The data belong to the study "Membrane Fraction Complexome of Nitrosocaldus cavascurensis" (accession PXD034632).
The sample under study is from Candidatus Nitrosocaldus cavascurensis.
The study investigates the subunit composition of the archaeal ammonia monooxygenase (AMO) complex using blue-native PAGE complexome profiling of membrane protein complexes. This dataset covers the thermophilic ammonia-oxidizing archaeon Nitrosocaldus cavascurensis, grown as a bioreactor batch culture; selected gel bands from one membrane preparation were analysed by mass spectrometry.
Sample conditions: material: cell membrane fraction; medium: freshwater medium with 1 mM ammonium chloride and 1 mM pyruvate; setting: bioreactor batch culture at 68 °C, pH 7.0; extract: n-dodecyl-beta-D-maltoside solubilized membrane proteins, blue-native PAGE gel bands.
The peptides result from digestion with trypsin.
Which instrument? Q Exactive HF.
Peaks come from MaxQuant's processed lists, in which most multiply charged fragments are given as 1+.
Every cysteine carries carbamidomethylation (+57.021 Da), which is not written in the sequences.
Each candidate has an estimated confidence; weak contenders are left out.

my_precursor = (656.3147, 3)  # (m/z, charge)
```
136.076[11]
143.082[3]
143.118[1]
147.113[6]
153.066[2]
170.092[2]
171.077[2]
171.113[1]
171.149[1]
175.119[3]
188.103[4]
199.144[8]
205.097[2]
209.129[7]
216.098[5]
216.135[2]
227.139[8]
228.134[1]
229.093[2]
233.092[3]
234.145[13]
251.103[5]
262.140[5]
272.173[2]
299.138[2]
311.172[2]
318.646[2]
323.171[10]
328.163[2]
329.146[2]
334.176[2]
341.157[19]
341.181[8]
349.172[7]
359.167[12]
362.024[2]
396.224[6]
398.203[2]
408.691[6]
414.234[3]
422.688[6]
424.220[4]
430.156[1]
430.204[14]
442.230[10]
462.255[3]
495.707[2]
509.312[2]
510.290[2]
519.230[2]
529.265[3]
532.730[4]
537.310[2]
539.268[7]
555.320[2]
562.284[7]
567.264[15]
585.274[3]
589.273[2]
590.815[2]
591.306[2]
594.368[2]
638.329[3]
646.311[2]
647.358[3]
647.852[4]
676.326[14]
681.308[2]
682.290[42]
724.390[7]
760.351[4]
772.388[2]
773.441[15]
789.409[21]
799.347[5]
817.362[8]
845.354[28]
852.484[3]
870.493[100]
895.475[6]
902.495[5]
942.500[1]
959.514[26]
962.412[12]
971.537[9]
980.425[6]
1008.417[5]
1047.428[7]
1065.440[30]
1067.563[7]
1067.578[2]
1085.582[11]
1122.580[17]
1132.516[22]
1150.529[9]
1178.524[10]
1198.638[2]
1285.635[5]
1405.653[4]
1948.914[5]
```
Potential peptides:
1. RSDAHN[Deamidated]YYGILNNVDSK (98%)
PTMs: deamidation on N6
Theoretical neutral mass: 1965.9181 Da
Protein: Putative subtilase family protein (NCAV_0189, A0A2K5AP55)
Neutral mass: 1965.922 Da
Residues the ladder does not order: R1-D3
Peak identities: immonium Y at 136.076, GI-CO internal at 143.118, y1 at 147.113, GI internal at 171.113, y2-H2O at 216.135, LN internal at 228.134, NN internal at 229.093, y2 at 234.145, NNV internal at 328.163, NVD internal at 329.146, YGI internal at 334.176, b3-H2O at 341.157, y3 at 349.172, b3 at 359.167, b4 at 430.204, b8-H2O^2 at 495.707, a5 at 539.268, y5 at 562.284, b5 at 567.264, b11^2 at 646.311, y6 at 676.326, b6 at 682.290, b13^2 at 760.351, y7-NH3 at 772.388, y7 at 789.409, a7 at 817.362, b7 at 845.354, y8 at 902.495, y9 at 959.514, a8 at 980.425, b8 at 1008.417, b9-H2O at 1047.428, b9 at 1065.440, y10 at 1122.580, a10 at 1150.529, b10 at 1178.524, y11 at 1285.635, b12 at 1405.653